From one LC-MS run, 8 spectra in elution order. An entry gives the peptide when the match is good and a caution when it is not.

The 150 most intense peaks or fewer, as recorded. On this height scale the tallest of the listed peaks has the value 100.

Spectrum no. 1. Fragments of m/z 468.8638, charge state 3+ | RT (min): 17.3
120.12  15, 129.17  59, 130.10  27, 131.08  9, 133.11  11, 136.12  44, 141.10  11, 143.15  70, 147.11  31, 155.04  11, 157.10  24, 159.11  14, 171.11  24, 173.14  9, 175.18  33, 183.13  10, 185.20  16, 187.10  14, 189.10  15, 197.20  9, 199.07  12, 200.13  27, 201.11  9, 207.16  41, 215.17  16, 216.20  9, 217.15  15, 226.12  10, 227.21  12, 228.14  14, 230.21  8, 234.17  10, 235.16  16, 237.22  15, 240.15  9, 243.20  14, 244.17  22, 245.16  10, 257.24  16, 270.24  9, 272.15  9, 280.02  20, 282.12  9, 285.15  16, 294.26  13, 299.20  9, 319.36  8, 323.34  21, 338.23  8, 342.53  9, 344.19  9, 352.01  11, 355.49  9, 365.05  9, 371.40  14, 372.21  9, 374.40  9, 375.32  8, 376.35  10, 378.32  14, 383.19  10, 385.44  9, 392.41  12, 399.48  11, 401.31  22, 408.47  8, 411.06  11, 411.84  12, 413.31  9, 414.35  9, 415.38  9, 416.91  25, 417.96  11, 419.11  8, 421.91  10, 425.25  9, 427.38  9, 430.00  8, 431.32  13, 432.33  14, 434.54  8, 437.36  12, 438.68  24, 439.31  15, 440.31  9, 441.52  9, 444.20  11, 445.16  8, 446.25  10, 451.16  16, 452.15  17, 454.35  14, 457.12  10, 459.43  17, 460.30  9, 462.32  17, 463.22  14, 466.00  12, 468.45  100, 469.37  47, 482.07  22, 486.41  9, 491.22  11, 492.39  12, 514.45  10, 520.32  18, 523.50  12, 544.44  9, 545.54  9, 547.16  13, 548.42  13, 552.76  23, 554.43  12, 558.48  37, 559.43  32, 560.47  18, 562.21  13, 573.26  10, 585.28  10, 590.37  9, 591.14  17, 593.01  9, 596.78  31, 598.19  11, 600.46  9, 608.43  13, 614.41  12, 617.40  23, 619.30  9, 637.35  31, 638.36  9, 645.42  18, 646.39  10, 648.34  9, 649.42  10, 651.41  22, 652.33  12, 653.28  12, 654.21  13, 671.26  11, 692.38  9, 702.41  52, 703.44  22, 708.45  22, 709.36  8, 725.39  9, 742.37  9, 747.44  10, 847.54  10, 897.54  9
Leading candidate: GIC(+57.02)TDDKC(+57.02)C(+57.02)FK with an M+1 precursor (0.99)
Annotation:
  120.12 imm. F
  129.17 y1-H2O
  143.15 a2
  147.11 y1
  171.11 b2
  294.26 y2
  432.33 b4
  454.35 y3
  617.40 y9++
  742.37 y5

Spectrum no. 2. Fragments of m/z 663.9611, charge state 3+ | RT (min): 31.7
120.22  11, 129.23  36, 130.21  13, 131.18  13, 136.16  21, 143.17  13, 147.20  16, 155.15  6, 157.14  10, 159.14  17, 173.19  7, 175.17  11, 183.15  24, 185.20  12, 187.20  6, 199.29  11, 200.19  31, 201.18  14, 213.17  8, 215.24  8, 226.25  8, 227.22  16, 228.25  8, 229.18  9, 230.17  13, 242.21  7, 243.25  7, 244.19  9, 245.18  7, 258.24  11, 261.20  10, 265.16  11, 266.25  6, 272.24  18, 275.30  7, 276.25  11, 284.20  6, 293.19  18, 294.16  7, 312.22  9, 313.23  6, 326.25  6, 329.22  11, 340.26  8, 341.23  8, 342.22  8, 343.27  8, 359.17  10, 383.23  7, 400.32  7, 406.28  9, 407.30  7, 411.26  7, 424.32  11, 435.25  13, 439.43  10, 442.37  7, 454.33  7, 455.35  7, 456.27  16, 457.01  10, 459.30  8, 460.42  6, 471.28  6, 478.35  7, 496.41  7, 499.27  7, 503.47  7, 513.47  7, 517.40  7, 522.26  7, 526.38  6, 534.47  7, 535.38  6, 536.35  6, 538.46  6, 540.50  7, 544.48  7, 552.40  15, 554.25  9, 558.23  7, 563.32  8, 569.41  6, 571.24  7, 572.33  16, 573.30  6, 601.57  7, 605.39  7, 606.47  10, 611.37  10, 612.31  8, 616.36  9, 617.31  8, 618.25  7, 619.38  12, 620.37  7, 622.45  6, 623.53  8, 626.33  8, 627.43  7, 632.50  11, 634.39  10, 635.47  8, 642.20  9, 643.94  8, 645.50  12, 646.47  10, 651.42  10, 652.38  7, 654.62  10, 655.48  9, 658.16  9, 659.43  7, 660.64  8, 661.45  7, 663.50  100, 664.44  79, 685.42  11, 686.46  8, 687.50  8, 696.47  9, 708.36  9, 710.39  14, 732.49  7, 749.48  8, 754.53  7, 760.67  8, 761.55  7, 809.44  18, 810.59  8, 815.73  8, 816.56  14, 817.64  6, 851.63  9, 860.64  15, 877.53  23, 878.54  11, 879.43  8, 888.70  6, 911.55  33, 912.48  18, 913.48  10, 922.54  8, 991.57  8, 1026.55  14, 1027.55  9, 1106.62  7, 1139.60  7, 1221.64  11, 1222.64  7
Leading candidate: AQYENDELDPELHGAC(+57.02)K with an M+1 precursor (0.99)
Annotation:
  136.16 imm. Y
  147.20 y1
  183.15 b2-NH3
  200.19 b2
  435.25 y4
  456.27 y8++
  572.33 y5
  573.30 y5 iso1
  685.42 y6
  749.48 y13++
  911.55 y8
  912.48 y8 iso1
  1026.55 y9
  1027.55 y9 iso1
  1139.60 y10

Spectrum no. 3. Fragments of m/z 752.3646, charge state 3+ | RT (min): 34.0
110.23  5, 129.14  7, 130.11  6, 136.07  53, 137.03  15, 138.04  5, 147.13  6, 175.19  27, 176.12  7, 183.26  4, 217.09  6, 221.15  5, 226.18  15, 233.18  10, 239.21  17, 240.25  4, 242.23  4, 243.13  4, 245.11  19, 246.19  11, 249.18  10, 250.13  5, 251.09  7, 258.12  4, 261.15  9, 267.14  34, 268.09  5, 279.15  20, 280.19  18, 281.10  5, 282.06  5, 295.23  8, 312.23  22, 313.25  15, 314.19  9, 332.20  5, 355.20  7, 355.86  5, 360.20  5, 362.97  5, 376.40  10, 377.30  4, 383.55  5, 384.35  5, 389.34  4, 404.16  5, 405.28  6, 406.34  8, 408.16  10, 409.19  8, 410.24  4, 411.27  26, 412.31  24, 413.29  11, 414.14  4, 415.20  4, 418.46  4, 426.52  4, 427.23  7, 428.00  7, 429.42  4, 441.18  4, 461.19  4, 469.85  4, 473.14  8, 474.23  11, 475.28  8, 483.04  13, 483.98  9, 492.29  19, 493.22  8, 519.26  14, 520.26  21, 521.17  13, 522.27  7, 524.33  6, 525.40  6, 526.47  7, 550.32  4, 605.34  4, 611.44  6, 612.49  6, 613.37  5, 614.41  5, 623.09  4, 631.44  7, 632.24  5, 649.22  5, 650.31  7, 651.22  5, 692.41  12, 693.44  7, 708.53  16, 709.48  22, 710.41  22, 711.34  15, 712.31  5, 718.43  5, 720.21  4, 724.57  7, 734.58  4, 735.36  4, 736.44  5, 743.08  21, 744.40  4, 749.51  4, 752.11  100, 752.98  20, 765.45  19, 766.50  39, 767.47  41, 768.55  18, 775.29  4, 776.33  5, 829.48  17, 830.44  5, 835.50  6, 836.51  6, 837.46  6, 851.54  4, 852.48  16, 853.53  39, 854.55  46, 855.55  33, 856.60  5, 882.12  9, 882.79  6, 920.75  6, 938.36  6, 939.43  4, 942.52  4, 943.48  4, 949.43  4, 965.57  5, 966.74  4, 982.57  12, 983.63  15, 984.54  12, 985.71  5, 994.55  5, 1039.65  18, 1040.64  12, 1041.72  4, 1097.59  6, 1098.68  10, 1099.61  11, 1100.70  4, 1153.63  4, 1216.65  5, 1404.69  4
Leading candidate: HEPQPYVSYNPIHSSEIEK with an M+1 precursor (0.99)
Annotation:
  129.14 y1-H2O
  136.07 imm. Y
  147.13 y1
  239.21 a2
  249.18 b2-H2O
  258.12 y2-H2O
  267.14 b2
  295.23 b5++
  389.34 y3
  469.85 b8++
  474.23 b4-H2O
  492.29 b4
  493.22 b4 iso1
  520.26 y9++
  605.34 y5
  692.41 y6
  829.48 y7
  830.44 y7 iso1
  851.54 b7
  882.12 y15++
  942.52 y8
  994.55 y17++
  1039.65 y9
  1040.64 y9 iso1
  1153.63 y10

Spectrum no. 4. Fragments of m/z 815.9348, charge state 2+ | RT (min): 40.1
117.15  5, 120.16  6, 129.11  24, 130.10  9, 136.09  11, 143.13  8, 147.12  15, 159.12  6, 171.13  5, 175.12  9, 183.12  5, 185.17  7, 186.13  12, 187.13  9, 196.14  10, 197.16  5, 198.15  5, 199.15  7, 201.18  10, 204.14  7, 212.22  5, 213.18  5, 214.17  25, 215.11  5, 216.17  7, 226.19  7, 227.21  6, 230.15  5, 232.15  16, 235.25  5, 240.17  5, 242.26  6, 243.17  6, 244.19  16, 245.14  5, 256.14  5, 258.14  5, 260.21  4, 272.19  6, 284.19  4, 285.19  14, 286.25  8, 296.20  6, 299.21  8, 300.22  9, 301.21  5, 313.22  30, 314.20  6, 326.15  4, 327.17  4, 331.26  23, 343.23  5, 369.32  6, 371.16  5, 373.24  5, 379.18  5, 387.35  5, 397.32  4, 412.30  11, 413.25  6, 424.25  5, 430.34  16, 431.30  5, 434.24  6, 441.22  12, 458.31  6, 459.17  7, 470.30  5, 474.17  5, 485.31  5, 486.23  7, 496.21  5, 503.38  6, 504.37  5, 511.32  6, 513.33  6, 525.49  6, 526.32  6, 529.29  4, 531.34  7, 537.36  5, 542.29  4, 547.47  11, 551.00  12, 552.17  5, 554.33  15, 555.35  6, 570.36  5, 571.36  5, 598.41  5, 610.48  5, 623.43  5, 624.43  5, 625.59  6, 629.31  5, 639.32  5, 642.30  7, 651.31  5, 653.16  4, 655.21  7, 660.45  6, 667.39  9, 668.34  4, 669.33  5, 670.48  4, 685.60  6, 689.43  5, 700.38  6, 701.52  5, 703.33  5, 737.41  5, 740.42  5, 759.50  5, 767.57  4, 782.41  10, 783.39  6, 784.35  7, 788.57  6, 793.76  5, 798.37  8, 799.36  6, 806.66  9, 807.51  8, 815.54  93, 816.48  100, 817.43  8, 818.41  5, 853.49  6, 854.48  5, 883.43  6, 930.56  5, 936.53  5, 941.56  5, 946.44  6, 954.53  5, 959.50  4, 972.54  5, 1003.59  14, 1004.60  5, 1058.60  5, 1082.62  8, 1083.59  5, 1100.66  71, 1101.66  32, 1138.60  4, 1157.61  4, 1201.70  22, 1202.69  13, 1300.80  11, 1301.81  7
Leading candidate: (+57.02)-SSVVTPGGTQIIDATK (0.55)
Annotation:
  117.15 a1
  129.11 y1-H2O
  147.12 y1
  204.14 a2
  214.17 b2-H2O
  232.15 b2
  313.22 b3-H2O
  331.26 b3
  412.30 b4-H2O
  430.34 b4
  431.30 b4 iso1
  434.24 y4
  503.38 a5
  513.33 b5-H2O
  531.34 b5
  547.47 y5
  551.00 y11++
  610.48 b6-H2O
  660.45 y6
  667.39 b7-H2O
  668.34 b7-H2O iso1
  788.57 y7
  954.53 b10-NH3
  1003.59 y10
  1004.60 y10 iso1
  1082.62 y11-H2O
  1100.66 y11
  1101.66 y11 iso1
  1201.70 y12
  1202.69 y12 iso1
  1300.80 y13
  1301.81 y13 iso1

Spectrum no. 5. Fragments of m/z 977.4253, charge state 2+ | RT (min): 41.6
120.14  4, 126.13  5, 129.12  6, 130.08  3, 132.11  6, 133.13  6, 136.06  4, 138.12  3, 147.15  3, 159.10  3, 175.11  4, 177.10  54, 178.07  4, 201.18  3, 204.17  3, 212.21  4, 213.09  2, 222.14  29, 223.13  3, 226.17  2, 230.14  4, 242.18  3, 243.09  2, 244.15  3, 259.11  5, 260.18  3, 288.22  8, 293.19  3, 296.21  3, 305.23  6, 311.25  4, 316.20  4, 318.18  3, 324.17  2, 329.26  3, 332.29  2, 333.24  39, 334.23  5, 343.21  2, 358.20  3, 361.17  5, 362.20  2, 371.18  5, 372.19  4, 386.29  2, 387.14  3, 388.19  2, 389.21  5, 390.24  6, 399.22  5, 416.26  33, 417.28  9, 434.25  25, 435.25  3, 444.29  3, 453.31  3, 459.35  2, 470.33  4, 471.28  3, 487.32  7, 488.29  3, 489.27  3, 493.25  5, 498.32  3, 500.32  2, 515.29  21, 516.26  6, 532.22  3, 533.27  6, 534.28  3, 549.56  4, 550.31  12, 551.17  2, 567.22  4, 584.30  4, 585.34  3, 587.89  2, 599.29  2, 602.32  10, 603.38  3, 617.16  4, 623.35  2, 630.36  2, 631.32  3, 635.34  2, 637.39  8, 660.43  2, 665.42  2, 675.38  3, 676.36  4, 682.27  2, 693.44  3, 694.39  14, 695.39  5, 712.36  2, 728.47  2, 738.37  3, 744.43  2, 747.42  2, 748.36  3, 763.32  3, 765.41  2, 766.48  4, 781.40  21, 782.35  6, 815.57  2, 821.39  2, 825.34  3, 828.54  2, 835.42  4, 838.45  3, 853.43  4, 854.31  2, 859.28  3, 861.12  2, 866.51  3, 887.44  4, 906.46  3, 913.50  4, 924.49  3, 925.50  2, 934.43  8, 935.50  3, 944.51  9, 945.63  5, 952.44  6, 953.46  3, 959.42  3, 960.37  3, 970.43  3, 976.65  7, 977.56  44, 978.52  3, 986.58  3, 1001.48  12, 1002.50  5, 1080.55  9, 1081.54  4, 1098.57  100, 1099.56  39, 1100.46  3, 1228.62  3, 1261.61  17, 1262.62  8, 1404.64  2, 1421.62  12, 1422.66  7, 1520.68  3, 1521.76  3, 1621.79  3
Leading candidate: (+57.02)-FQTVC(+57.02)YPGYSGSGC(+57.02)SVK (0.55)
Annotation:
  120.14 imm. F
  129.12 y1-H2O
  136.06 imm. Y
  147.15 y1
  177.10 a1
  305.23 a2
  333.24 y3 or b2
  416.26 b3-H2O
  434.25 b3
  435.25 b3 iso1
  493.25 y4
  515.29 b4-H2O
  550.31 y5
  551.17 y5 iso1
  637.39 y6
  665.42 a5
  675.38 b5-H2O
  693.44 b5
  694.39 y7
  695.39 y7 iso1
  781.40 y8
  782.35 y8 iso1
  838.45 b6-H2O
  944.51 y9
  945.63 y9 iso1
  1001.48 y10
  1002.50 y10 iso1
  1080.55 y11-H2O
  1098.57 y11
  1099.56 y11 iso1
  1261.61 y12
  1262.62 y12 iso1
  1421.62 y13
  1422.66 y13 iso1
  1520.68 y14
  1521.76 y14 iso1

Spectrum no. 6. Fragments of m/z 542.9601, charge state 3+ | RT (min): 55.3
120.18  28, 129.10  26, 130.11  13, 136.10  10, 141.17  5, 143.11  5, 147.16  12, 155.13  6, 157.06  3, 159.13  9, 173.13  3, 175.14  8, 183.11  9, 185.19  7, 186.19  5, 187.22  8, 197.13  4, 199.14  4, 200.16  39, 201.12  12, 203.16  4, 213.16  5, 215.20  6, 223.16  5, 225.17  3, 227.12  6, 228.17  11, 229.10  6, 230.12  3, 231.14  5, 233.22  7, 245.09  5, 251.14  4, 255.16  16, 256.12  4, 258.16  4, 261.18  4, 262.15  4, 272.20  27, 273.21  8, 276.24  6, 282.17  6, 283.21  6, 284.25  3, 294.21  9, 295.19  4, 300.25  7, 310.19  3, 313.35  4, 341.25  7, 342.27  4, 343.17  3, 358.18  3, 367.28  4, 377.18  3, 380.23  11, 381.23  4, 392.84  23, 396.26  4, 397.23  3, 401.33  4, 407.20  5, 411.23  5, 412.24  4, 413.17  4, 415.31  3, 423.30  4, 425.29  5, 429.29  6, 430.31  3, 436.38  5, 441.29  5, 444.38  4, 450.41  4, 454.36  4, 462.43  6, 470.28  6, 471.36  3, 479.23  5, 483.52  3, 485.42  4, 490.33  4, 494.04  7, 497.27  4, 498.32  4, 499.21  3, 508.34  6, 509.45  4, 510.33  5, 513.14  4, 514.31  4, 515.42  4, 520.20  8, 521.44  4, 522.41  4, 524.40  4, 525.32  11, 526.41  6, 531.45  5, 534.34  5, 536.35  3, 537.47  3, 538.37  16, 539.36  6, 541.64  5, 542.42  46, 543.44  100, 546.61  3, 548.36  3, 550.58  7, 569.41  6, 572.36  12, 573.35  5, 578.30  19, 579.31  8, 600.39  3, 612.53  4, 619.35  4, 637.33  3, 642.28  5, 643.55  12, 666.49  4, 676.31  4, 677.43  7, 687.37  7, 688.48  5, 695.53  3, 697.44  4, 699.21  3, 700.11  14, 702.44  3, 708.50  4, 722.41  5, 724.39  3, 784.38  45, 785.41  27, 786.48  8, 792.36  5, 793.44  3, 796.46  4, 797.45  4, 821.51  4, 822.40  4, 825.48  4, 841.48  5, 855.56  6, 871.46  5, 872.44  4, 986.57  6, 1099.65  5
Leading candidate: NILSVLDGHVPNGYK with an M+1 precursor (0.99)
Annotation:
  129.10 y1-H2O
  136.10 imm. Y
  147.16 y1
  200.16 a2
  228.17 b2
  272.20 y7+++
  310.19 y2
  313.35 a3
  341.25 b3
  367.28 y3
  436.38 y8++
  494.04 y9++
  550.58 y10++
  578.30 y5
  579.31 y5 iso1
  643.55 y12++
  677.43 y6
  700.11 y13++
  871.46 y8
  986.57 y9
  1099.65 y10

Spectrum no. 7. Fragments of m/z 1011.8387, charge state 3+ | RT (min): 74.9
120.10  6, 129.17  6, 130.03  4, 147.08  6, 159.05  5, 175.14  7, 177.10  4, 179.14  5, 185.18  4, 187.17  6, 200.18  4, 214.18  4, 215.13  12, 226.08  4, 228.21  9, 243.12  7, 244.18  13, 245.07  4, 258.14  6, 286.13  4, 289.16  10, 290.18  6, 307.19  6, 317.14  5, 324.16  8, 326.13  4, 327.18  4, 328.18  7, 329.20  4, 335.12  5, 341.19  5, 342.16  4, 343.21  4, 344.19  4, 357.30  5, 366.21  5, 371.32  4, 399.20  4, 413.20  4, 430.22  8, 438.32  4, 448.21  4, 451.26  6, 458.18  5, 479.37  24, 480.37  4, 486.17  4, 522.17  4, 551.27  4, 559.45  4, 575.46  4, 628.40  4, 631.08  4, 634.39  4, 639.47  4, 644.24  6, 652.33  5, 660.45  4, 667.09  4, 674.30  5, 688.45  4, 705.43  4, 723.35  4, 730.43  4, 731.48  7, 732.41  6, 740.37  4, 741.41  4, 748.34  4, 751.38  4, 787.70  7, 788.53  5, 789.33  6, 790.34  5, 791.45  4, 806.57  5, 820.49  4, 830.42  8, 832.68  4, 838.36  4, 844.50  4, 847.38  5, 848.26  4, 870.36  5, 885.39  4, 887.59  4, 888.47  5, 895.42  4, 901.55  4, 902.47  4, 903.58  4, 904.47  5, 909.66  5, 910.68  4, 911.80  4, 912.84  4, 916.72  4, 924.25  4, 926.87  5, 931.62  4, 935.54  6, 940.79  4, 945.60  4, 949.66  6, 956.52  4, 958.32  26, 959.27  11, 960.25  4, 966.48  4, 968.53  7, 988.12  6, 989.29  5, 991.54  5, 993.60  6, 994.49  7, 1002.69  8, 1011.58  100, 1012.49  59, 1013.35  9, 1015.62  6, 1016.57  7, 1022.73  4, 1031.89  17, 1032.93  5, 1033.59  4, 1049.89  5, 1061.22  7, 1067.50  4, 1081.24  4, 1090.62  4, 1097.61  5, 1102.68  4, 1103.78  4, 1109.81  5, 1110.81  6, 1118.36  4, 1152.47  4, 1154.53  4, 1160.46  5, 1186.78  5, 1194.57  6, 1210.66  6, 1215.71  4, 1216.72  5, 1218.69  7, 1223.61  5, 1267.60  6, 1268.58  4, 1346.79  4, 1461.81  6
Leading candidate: DVLEQETGVFPGWIEN(+0.98)GGLFIANNKER (0.50); or DVLEQETGVFPGWIENGGLFIANNKER with an M+1 precursor (0.35)
The 1 Da shift has two readings: isotope or deamidation.
Annotation (top candidate):
  120.10 imm. F
  159.05 imm. W
  175.14 y1
  187.17 a2
  215.13 b2
  286.13 y2-H2O
  328.18 b3
  660.45 y5
  731.48 y6
  844.50 y7
  958.32 y17++
  991.54 y8
  1031.89 y18++
  1215.71 b11
  1218.69 y11

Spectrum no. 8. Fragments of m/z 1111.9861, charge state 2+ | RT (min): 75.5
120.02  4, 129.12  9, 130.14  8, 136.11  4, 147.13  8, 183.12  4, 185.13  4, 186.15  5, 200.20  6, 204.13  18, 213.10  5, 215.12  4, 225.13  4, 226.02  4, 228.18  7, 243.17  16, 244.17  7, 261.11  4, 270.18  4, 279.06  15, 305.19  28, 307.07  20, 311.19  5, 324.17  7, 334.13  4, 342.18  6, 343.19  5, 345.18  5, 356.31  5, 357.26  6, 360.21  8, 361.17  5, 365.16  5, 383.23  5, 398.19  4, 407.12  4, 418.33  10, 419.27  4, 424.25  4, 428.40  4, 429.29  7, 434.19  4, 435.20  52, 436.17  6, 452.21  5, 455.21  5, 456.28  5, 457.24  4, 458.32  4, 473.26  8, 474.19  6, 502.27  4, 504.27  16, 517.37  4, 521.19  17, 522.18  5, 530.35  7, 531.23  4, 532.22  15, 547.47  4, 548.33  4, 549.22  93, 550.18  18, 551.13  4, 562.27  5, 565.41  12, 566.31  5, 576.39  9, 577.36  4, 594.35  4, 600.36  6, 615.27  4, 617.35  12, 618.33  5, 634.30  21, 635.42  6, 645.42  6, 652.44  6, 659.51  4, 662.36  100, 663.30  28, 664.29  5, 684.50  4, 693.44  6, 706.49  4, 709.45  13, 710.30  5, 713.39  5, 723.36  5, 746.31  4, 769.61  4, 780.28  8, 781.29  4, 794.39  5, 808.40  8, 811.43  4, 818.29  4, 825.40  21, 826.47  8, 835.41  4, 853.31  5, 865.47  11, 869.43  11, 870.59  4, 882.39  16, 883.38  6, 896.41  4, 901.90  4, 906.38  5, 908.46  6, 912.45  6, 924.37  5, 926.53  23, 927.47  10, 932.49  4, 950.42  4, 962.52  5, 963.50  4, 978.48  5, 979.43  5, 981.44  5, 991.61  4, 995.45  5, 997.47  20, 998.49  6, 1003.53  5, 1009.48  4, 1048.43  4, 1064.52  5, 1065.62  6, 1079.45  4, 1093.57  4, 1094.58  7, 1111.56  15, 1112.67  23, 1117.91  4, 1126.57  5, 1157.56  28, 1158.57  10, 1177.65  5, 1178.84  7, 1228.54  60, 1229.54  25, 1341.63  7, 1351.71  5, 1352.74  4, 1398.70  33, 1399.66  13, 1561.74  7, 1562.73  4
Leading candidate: C(+39.99)YQNLYGIAC(+57.02)AGC(+57.02)GSFITGK (0.75)
Annotation:
  129.12 y1-H2O
  136.11 imm. Y
  147.13 y1
  186.15 y2-H2O
  204.13 y2
  279.06 a2
  305.19 y3
  307.07 b2
  407.12 a3
  418.33 y4
  435.20 b3
  436.17 b3 iso1
  521.19 a4
  532.22 b4-NH3
  548.33 y5-NH3
  549.22 b4
  550.18 b4 iso1
  565.41 y5
  566.31 y5 iso1
  634.30 a5
  652.44 y6
  662.36 b5
  663.30 b5 iso1
  709.45 y7
  710.30 y7 iso1
  808.40 b6-NH3
  825.40 b6
  826.47 b6 iso1
  865.47 b7-NH3
  869.43 y8
  870.59 y8 iso1
  882.39 b7
  883.38 b7 iso1
  908.46 y9-H2O
  926.53 y9
  927.47 y9 iso1
  978.48 b8-NH3
  995.45 b8
  997.47 y10
  998.49 y10 iso1
  1048.43 b9-H2O
  1157.56 y11
  1158.57 y11 iso1
  1228.54 y12
  1229.54 y12 iso1
  1341.63 y13
  1398.70 y14
  1399.66 y14 iso1
  1561.74 y15
  1562.73 y15 iso1

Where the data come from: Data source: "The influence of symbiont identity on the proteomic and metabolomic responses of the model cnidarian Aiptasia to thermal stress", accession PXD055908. Sample organism: Exaiptasia diaphana. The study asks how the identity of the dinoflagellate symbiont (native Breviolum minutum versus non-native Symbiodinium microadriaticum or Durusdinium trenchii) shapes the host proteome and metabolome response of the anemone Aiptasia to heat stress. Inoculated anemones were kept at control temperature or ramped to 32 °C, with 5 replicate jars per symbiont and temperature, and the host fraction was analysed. Sample conditions: material: host tissue fraction (symbionts removed). Peptides were generated by digestion with trypsin. MS2 spectra: HCD, acquired on Orbitrap Fusion Lumos. Fragment m/z values are accurate only to about 0.5.